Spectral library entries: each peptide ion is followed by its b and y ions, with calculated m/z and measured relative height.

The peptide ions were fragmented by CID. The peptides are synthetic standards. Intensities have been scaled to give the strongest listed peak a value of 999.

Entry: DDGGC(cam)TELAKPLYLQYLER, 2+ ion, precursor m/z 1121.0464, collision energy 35
(505.13,10) b5
(580.31,30) y4
(708.37,40) y5
(735.23,20) b7
(821.45,60) y6
(831.40,10) b15++
(848.31,30) b8
(868.98,20) y14++
(919.35,60) b9
(977.51,20) y16++
(984.51,70) y7
(1006.02,490) y17++
(1047.44,10) b10
(1063.53,240) y18++
(1097.60,20) y8
(1194.65,999) y9
(1322.75,260) y10
(1393.78,190) y11
(1506.87,90) y12
(1635.91,20) y13

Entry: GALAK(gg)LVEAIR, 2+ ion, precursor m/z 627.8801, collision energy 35
(242.15,90) b3
(278.17,20) b5++
(288.20,200) y2
(313.19,180) b4
(334.71,20) b6++
(359.24,410) y3
(384.24,30) b7++
(471.79,230) y7++
(484.28,70) b9++
(488.28,799) y4
(507.31,819) y8++
(540.82,40) b10++
(555.32,629) b5
(563.85,799) y9++
(587.35,719) y5
(599.37,440) y10++
(668.41,370) b6
(700.44,999) y6
(767.48,490) b7
(896.52,300) b8
(942.57,330) y7
(967.56,230) b9
(1013.61,150) y8
(1080.64,519) b10
(1126.69,50) y9

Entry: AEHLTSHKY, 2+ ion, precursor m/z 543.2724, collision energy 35
(182.08,30) y1
(267.64,150) y4++
(310.18,130) y2
(320.16,70) b6++
(338.15,190) b3
(374.70,10) y6++
(388.69,20) b7++
(443.23,490) y7++
(447.24,50) y3
(451.23,150) b4
(452.74,999) b8++
(507.75,50) y8++
(534.27,569) y4
(552.28,30) b5
(635.31,200) y5
(639.31,20) b6
(748.40,190) y6
(776.37,90) b7
(885.46,50) y7
(904.46,30) b8

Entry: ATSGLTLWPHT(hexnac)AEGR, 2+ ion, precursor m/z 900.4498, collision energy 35
(361.18,20) y3
(430.23,70) b5
(432.22,40) y4
(485.73,30) y7++
(531.28,70) b6
(578.77,20) y8++
(635.31,10) y9++
(644.36,130) b7
(684.84,50) b11++
(685.84,60) y10++
(720.36,30) b12++
(736.35,50) y5
(742.38,30) y11++
(770.89,110) y12++
(784.88,70) b13++
(813.39,180) b14++
(814.41,90) y13++
(830.44,340) b8
(864.93,50) y14++
(873.41,180) y6
(927.49,20) b9
(970.46,999) y7
(1064.55,80) b10
(1156.54,579) y8
(1269.62,160) y9
(1368.68,30) b11
(1370.67,100) y10
(1439.72,10) b12
(1483.75,20) y11
(1540.78,20) y12
(1568.76,40) b13
(1625.78,20) b14

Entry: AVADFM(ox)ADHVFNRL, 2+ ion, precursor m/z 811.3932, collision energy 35
(242.15,10) b3
(288.20,60) y2
(357.18,40) b4
(402.25,210) y3
(450.74,40) y7++
(486.26,60) y8++
(504.25,50) b5
(537.24,70) b10++
(549.31,939) y4
(559.77,170) y9++
(610.77,70) b11++
(633.31,699) y10++
(648.38,500) y5
(651.28,240) b6
(667.80,70) b12++
(690.82,529) y11++
(722.32,90) b7
(726.34,709) y12++
(745.85,999) b13++
(775.87,60) y13++
(785.44,809) y6
(837.34,140) b8
(900.47,400) y7
(971.51,719) y8
(974.40,340) b9
(1073.47,519) b10
(1118.54,250) y9
(1220.54,160) b11
(1265.61,110) y10
(1334.58,80) b12
(1380.64,80) y11
(1451.67,70) y12

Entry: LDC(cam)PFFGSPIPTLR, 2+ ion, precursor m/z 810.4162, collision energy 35
(288.20,10) y2
(389.15,140) b3
(486.20,569) b4
(599.39,10) y5
(616.35,100) y11++
(633.27,70) b5
(696.44,999) y6
(753.87,20) y13++
(780.34,240) b6
(783.47,150) y7
(837.36,60) b7
(840.49,519) y8
(924.39,140) b8
(987.56,190) y9
(1134.53,370) b10
(1231.58,460) b11
(1332.63,10) b12
(1445.71,50) b13

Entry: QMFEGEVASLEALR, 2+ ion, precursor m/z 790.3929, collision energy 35
(260.11,33) b2
(288.20,33) y2
(359.24,133) y3
(407.17,100) b3
(488.28,366) y4
(536.22,100) b4
(601.37,233) y5
(660.84,133) y12++
(688.40,666) y6
(722.28,100) b6
(759.44,999) y7
(821.35,133) b7
(858.50,633) y8
(892.39,166) b8
(979.42,33) b9
(987.55,100) y9
(1044.57,533) y10
(1092.50,33) b10
(1173.61,233) y11
(1221.55,67) b11
(1320.68,300) y12
(1405.67,33) b13

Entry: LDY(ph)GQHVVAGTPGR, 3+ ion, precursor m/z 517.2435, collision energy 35
(175.12,20) y1
(215.62,40) y4++
(229.12,90) b2
(244.13,40) y5++
(329.19,100) y3
(378.72,30) y8++
(397.65,470) b6++
(430.24,100) y4
(447.25,999) y9++
(472.15,70) b3
(487.26,430) y5
(496.72,480) b8++
(511.28,689) y10++
(532.23,120) b9++
(539.79,60) y11++
(558.30,579) y6
(560.74,40) b10++
(611.27,20) b11++
(657.23,779) b5
(661.31,490) y12++
(688.31,10) b13++
(718.82,390) y13++
(756.44,70) y8
(794.29,190) b6
(893.36,50) b7
(992.42,10) b8

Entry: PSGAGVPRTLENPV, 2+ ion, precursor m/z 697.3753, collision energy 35
(215.14,160) y2
(242.11,20) b3
(313.15,60) b4
(329.18,60) y3
(370.17,60) b5
(412.22,20) b9++
(458.22,20) y4
(468.77,40) b10++
(469.24,290) b6
(512.79,40) y9++
(533.29,60) b11++
(541.30,40) y10++
(566.29,10) b7
(571.31,40) y5
(576.82,30) y11++
(590.31,360) b12++
(605.33,40) y12++
(638.84,240) b13++
(648.85,60) y13++
(672.36,50) y6
(722.39,20) b8
(823.44,20) b9
(828.46,30) y7
(925.51,999) y8
(936.53,90) b10
(1024.58,40) y9
(1065.57,220) b11
(1081.60,150) y10
(1152.64,30) y11
(1179.61,500) b12
(1209.66,60) y12
(1296.69,20) y13

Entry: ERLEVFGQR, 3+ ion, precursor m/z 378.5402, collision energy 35
(175.12,40) y1
(180.60,50) y3++
(254.14,789) y4++
(264.64,20) b4++
(286.15,20) b2
(303.18,150) y2
(314.18,200) b5++
(360.20,999) y3
(387.71,170) b6++
(416.22,50) b7++
(480.25,20) b8++
(502.79,10) y8++
(507.27,470) y4
(528.28,160) b4
(606.34,20) y5
(627.35,330) b5

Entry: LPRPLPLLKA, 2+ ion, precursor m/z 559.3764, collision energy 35
(211.14,10) b2
(218.15,110) y2
(331.23,40) y3
(337.72,30) b6++
(367.25,30) b3
(394.26,50) b7++
(444.32,10) y4
(450.81,60) b8++
(464.30,10) b4
(502.83,40) y9++
(514.85,140) b9++
(541.37,190) y5
(577.38,110) b5
(674.43,10) b6
(751.51,20) y7
(787.52,330) b7
(900.60,999) b8